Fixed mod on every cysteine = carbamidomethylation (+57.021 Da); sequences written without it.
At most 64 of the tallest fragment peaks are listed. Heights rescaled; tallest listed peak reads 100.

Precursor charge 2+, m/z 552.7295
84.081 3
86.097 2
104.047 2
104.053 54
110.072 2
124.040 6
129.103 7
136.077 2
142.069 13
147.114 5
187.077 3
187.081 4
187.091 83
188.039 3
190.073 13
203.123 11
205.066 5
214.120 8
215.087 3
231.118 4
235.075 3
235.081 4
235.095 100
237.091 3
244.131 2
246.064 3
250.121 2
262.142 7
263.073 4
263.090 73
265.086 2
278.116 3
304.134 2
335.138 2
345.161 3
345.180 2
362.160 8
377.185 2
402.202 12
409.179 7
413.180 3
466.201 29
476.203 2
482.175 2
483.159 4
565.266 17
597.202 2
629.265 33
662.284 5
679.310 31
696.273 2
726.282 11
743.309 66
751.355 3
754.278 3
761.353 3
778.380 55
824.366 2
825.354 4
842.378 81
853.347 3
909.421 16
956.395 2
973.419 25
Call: MMVNYGM[+15.9949]DK [99%]
Modifications: oxidation on M7
Matched intensity: 81%
Cleavages seen: 8 of 8
Residues the ladder does not order: none
Fragment annotation: 84.081 K-17 immonium, 104.053 M immonium, 129.103 y1-18, 136.077 Y immonium, 147.114 y1, 203.123 internal MV-28, 205.066 internal GM[+15.9949], 214.120 internal VN, 231.118 internal MV, 235.075 internal M[+15.9949]D-28, 235.095 a2, 244.131 y2-18, 250.121 internal NY-28, 262.142 y2, 263.073 internal M[+15.9949]D, 263.090 b2, 278.116 internal NY, 335.138 internal NYG, 345.161 internal MVN, 345.180 y3-64, 362.160 b3, 377.185 internal VNY, 402.202 y4-64, 409.179 y3, 413.180 y7-17^2, 466.201 y4, 476.203 b4, 482.175 internal NYGM[+15.9949], 483.159 internal YGM[+15.9949]D, 565.266 y5-64, 629.265 y5, 679.310 y6-64, 726.282 y6-17, 743.309 y6, 778.380 y7-64, 824.366 y7-18, 825.354 y7-17, 842.378 y7, 909.421 y8-64, 956.395 y8-17, 973.419 y8

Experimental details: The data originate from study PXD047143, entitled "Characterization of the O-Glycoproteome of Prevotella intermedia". organism=Prevotella intermedia ATCC 25611 = DSM 20706. The sample: strain: ATCC 25611. enzyme=trypsin. Recorded on Orbitrap Fusion Lumos.